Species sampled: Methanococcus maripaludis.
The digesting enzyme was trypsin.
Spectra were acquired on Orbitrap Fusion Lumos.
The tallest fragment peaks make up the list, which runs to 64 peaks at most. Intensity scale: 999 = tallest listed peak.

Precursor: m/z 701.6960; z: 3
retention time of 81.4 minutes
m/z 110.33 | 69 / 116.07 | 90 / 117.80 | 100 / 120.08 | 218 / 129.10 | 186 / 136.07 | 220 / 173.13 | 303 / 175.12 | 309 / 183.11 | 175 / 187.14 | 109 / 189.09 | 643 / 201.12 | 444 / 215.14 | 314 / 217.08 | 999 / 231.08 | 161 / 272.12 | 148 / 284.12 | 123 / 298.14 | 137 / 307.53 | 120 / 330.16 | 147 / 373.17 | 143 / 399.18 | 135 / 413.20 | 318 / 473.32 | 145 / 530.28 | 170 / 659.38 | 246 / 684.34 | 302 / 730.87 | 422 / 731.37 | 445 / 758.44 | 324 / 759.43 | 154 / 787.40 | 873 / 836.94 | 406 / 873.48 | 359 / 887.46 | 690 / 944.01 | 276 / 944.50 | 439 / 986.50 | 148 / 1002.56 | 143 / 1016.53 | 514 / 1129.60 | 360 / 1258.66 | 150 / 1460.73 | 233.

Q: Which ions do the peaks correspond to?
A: 175.12 y1; 473.32 y4; 659.38 y6; 758.44 y7; 873.48 y8; 1016.53 y9; 1129.60 y10; 1258.66 y11; 1460.73 y13; 730.87 y13++; 787.40 y14++; 836.94 y15++; 887.46 y16++; 944.01 y17++; 217.08 b2; 330.16 b3; 530.28 b5; 413.20 b4-H2O; 189.09 a2; 173.13 internal TV-CO; 183.11 internal TV-H2O; 187.14 internal IT-CO; 201.12 internal TV; 215.14 internal IT; 272.12 internal DVG; 731.37 y13++ isotope

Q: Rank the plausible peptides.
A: SEITVLSDELE(+14.02)DVGEGLKR
Certainty: very likely

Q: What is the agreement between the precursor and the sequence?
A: The m/z should be 701.6987 in theory, so the error is -3.9 ppm.

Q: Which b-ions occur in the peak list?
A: b2, b3 and b5.